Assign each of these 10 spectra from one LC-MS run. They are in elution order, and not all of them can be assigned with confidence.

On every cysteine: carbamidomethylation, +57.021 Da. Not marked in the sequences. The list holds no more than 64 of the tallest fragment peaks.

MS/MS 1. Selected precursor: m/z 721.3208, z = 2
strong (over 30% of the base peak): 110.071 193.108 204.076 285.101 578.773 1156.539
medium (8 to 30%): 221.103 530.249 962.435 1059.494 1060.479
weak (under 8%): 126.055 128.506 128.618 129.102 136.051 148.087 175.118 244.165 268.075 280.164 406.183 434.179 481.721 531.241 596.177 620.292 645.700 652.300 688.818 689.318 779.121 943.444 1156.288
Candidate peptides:
1. HM[Oxidation]PPPNMTTNER with an M+1 precursor | 0.99
Calculated monoisotopic mass: 1439.6286 Da
Protein match: Transcriptional regulator ERG (ERG, P11308)
Position in protein: 112-123
Residues whose order the peaks leave open: H1-M2, P5-M7, T8-E11
Ion assignments: 1156.539 -> y10, 285.101 -> b2, 578.773 -> y10^2, 110.071 -> immonium H, 221.103 -> b2-CH4SO, 530.249 -> y9^2, 1059.494 -> y9, 962.435 -> y8, 689.318 -> p-CH4SO^2 13C, 688.818 -> p-CH4SO^2, 481.721 -> y8^2, 175.118 -> y1, 620.292 -> y5

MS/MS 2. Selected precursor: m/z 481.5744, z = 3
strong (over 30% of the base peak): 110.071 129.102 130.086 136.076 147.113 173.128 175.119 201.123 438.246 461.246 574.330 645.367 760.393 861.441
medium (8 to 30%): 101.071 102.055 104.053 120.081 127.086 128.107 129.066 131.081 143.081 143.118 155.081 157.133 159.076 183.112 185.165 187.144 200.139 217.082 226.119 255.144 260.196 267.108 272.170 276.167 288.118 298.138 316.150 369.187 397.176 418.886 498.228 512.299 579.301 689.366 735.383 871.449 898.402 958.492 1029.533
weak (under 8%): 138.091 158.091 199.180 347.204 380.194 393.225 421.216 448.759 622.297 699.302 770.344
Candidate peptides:
1. MGPGAASGGERPN[Deamidated]LK | 0.80
2. another sequence or form | 0.20
Ion assignments: 129.102 -> y1-H2O, 147.113 -> y1, 130.086 -> y1-NH3, 260.196 -> y2, 104.053 -> immonium M, 579.301 -> y12^2, 958.492 -> y9, 418.886 -> y13^3, 102.055 -> immonium E, 871.449 -> y8, 1029.533 -> y10

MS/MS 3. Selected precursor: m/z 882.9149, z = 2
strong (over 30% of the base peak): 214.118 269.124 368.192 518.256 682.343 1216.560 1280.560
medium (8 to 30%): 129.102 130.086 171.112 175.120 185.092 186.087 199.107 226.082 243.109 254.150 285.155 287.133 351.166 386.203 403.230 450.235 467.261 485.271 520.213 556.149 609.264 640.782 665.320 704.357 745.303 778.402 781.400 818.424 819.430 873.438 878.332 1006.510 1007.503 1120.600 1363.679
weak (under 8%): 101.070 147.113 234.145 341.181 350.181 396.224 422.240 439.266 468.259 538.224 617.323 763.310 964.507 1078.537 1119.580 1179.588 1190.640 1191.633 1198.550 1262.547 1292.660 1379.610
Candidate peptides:
1. VNATVPSNM[Oxidation]MSVN[Deamidated]GQAK | 0.55
2. VNATVPSNMM[Oxidation]SVN[Deamidated]GQAK | 0.40
Protein match: Golgi resident protein GCP60 (ACBD3, Q9H3P7)
Position in protein: 323-339
Ion assignments under the best match: 368.192 -> b4-H2O, 1280.560 -> y12, 1216.560 -> y12-CH4SO, 214.118 -> b2, 269.124 -> NAT-H2O internal, 518.256 -> y5, 386.203 -> b4, 467.261 -> b5-H2O, 640.782 -> y12^2, 285.155 -> b3, 403.230 -> y4, 704.357 -> y7, 485.271 -> b5, 129.102 -> y1-H2O, 186.087 -> NA internal, 287.133 -> NAT internal, 130.086 -> y1-NH3, 185.092 -> PS internal, 1262.547 -> y12-H2O, 147.113 -> y1, 101.070 -> immonium Q, 617.323 -> y6

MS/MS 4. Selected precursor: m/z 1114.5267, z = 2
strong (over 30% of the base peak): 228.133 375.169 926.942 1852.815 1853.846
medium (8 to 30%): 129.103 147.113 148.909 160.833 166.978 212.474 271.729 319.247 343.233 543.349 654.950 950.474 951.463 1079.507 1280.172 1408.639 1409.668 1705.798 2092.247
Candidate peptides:
1. VQM[Oxidation]PPSYLDTESTSGTSSPVK with an M+1 precursor | 0.90
Calculated monoisotopic mass: 2226.0362 Da
Protein match: Protein DOP1B (DOP1B, Q9Y3R5)
Position in protein: 539-559
Residues whose order the peaks leave open: V1-Q2, P4-T10, S12-S18, P19-V20
Ion assignments: 926.942 -> y18^2, 228.133 -> b2, 375.169 -> b3, 343.233 -> y3, 950.474 -> y10, 147.113 -> y1, 1079.507 -> y11, 129.103 -> y1-H2O

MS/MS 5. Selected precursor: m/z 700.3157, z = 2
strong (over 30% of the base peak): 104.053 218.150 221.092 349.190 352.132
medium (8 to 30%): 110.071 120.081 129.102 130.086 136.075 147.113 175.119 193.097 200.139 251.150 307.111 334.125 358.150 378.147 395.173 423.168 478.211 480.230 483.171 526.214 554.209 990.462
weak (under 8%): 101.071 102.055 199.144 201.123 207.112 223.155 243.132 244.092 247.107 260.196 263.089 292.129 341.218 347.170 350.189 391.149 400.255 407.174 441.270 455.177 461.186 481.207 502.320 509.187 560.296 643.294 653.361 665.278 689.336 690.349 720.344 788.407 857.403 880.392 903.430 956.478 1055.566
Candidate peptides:
1. SSSFSDVETHFR with an M+1 precursor | 0.85
2. another sequence or form | 0.15
Calculated monoisotopic mass: 1397.6212 Da
Protein match: Zinc finger protein 280D (ZNF280D, Q6N043)
Position in protein: 427-438
Residues whose order the peaks leave open: S1-F4, T9-F11
Ion assignments: 110.071 -> immonium H, 990.462 -> y8, 120.081 -> immonium F, 175.119 -> y1, 244.092 -> b3-H2O, 689.336 -> y5, 788.407 -> y6, 903.430 -> y7, 560.296 -> y4, 102.055 -> immonium E

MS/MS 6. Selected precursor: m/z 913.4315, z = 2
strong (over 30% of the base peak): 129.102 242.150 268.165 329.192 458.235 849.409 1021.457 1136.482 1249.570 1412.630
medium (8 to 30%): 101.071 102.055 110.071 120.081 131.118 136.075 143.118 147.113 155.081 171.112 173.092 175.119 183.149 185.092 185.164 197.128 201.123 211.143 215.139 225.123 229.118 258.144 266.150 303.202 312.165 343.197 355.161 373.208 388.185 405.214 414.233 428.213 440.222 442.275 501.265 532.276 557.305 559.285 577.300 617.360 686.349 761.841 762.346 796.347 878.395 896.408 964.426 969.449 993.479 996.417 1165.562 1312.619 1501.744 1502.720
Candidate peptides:
1. ATLQYLN[Deamidated]GDYEVEPGR | 0.99
Calculated monoisotopic mass: 1824.8530 Da
Protein match: Adenylate cyclase type 6 (ADCY6, O43306)
Position in protein: 519-534
Residues whose order the peaks leave open: A1-T2, L3-Q4, P14-G15
Ion assignments: 329.192 -> y3, 1136.482 -> y10, 1249.570 -> y11, 1021.457 -> y9, 242.150 -> LQ internal, 1412.630 -> y12, 849.409 -> y7, 268.165 -> b3-H2O, 458.235 -> y4, 175.119 -> y1, 102.055 -> immonium E, 557.305 -> y5, 405.214 -> LQY internal, 136.075 -> immonium Y, 197.128 -> TL-H2O internal, 101.071 -> immonium Q, 173.092 -> b2, 201.123 -> LN[Deamidated]-CO internal, 686.349 -> y6, 559.285 -> b5-H2O, 577.300 -> b5, 312.165 -> y3-NH3, 762.346 -> y13-H2O^2 13C, 155.081 -> b2-H2O, 215.139 -> TL internal, 343.197 -> TLQ internal, 414.233 -> b4, 964.426 -> y8, 229.118 -> LN[Deamidated] internal, 440.222 -> y4-H2O, 761.841 -> y13-H2O^2

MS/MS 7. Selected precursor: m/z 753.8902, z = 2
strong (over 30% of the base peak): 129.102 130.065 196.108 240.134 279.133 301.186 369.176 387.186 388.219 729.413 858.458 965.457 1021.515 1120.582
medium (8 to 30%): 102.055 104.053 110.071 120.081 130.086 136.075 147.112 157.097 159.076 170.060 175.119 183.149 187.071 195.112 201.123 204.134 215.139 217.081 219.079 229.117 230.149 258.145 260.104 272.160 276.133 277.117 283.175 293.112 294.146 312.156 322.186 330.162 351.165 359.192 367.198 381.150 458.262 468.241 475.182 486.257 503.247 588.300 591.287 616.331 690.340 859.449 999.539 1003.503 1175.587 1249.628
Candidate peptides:
1. [Formyl]-TKEVYELLDSPGK | 0.85
2. TK[Formyl]EVYELLDSPGK | 0.05
Calculated monoisotopic mass: 1505.7613 Da
Protein match: Bifunctional phosphoribosylaminoimidazole carboxylase/phosphoribosylaminoimidazole succinocarboxamide synthetase (PAICS, P22234)
Position in protein: 18-30
Residues whose order the peaks leave open: T1-K2
Ion assignments under the best match: 301.186 -> y3, 1021.515 -> y9, 129.102 -> y1-H2O, 387.186 -> b3, 369.176 -> b3-H2O, 388.219 -> y4, 1120.582 -> y10, 240.134 -> b2-H2O, 858.458 -> y8, 729.413 -> y7, 147.112 -> y1, 616.331 -> y6, 503.247 -> y5, 486.257 -> b4, 1249.628 -> y11, 204.134 -> y2, 258.145 -> b2, 458.262 -> a4, 201.123 -> EV-CO internal, 136.075 -> immonium Y, 130.086 -> y1-NH3, 102.055 -> a1, 230.149 -> a2, 359.192 -> a3, 229.117 -> EV internal, 293.112 -> YE internal, 283.175 -> y3-H2O, 1003.503 -> y9-H2O, 468.241 -> b4-H2O

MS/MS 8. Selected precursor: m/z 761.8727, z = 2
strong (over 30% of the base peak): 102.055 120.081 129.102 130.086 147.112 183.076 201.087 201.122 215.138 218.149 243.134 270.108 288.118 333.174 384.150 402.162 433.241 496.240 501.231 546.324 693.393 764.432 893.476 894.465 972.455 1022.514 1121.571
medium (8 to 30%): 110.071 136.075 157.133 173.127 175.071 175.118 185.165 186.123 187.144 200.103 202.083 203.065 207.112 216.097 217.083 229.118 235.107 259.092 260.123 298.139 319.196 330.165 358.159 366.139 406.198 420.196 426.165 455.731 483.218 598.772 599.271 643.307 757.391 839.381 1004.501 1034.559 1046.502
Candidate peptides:
1. [Formyl]-TASNVEEAFINTAK | 0.90
Calculated monoisotopic mass: 1521.7311 Da
Protein match: Ras-related protein Rab-2A (RAB2A, P61019)
Position in protein: 152-165
Residues whose order the peaks leave open: T1-A2
Ion assignments: 1022.514 -> y9, 201.087 -> b2, 384.150 -> b4-H2O, 433.241 -> y4, 270.108 -> b3-H2O, 402.162 -> b4, 764.432 -> y7, 129.102 -> y1-H2O, 218.149 -> y2, 147.112 -> y1, 893.476 -> y8, 501.231 -> b5, 288.118 -> b3, 183.076 -> b2-H2O, 693.393 -> y6, 120.081 -> immonium F, 546.324 -> y5, 130.086 -> y1-NH3, 201.122 -> y2-NH3, 102.055 -> a1, 1121.571 -> y10, 319.196 -> y3, 202.083 -> SN internal, 259.092 -> EE internal, 1004.501 -> y9-H2O, 260.123 -> a3, 229.118 -> VE internal, 483.218 -> b5-H2O, 358.159 -> VEE internal, 216.097 -> NT internal

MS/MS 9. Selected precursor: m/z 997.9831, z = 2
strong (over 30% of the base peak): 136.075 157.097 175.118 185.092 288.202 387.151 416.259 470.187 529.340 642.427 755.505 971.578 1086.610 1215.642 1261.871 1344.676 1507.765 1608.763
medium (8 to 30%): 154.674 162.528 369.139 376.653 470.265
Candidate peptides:
1. PSSDTYEEDSELLLQIR | 0.99
Calculated monoisotopic mass: 1993.9480 Da
Protein match: SUMO-activating enzyme subunit 1 (SAE1, Q9UBE0)
Position in protein: 257-273
Residues whose order the peaks leave open: P1-S2, S3-D4, S10-E11
Ion assignments: 1344.676 -> y11, 387.151 -> b4, 1215.642 -> y10, 1086.610 -> y9, 755.505 -> y6, 1507.765 -> y12, 971.578 -> y8, 175.118 -> y1, 470.187 -> b5-H2O, 642.427 -> y5, 416.259 -> y3, 157.097 -> a2, 288.202 -> y2, 185.092 -> b2, 529.340 -> y4, 136.075 -> immonium Y, 369.139 -> b4-H2O

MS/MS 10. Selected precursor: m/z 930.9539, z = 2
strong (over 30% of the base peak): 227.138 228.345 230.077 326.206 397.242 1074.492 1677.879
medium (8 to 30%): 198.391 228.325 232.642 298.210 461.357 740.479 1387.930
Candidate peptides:
1. [Formyl]-VVVAENFDEIVNNENK | 0.40
2. another sequence or form | 0.60
Ion assignments: 326.206 -> b3, 397.242 -> b4, 227.138 -> b2, 1074.492 -> y9, 298.210 -> a3

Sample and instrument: Species of origin: Homo sapiens. Experimental condition: strain: VCaP; material: prostate cancer cell line. Proteolytic enzyme: trypsin. Mass spectrometer Q Exactive Plus, fragmentation HCD.